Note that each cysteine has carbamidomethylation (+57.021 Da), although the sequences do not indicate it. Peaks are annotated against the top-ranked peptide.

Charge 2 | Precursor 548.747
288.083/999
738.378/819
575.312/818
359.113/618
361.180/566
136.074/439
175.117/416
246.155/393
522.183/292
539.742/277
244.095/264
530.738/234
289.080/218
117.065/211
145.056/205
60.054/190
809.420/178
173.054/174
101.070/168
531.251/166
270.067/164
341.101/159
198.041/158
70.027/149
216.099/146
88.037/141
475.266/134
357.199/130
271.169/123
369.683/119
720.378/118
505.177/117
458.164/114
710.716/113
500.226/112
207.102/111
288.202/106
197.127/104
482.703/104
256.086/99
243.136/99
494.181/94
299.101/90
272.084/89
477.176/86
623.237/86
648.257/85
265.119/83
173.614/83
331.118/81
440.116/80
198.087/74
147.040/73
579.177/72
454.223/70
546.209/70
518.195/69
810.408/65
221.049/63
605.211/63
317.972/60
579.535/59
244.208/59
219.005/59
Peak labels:
| m/z | ion |
|---|---|
| 175.117 | y1 +R |
| 246.155 | y2 +A |
| 361.180 | y3 +D |
| 575.312 | y5 +TI |
| 738.378 | y6 +Y |
| 809.420 | y7 +A |
| 173.054 | b2 +DG |
| 288.083 | b3 +D |
| 359.113 | b4 +A |
| 522.183 | b5 +Y |
| 623.237 | b6 +T |
| 720.378 | y6-H2O |
| 270.067 | b3-H2O |
| 605.211 | b6-H2O |
| 539.742 | precursor-H2O^2+ |
| 265.119 | internal-YT |
| 88.037 | immonium D |
| 136.074 | immonium Y |
Top hit: DGDAYTIDAR
Confidence: 0.99
PTMs: none
Monoisotopic mass: 1095.4833 Da
Intensity explained: 55%
Bonds covered: 8 of 9
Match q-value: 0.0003
From protein: Large ribosomal subunit protein uL15 (rplO, I3R7N7)
Neutral mass: 1095.479 Da
Residues whose order the peaks leave open: D1-G2

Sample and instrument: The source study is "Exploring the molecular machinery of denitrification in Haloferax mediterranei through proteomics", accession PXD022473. Origin (species): Haloferax mediterranei ATCC 33500. Sample details: strain: R-4 (ATCC 33500); material: membrane fraction (detergent micelles); genotype: wild type; treatment: anaerobic with 50 mM nitrate (denitrifying); time: 6 days anaerobic incubation; medium: 20% salt water with 0.5% yeast extract; extract: Triton X-100 solubilised membrane proteins; method: reversed-phase peptide LC, positive ESI QTOF, Auto MS/MS. The peptides result from digestion with trypsin. MS/MS fragmentation: CID.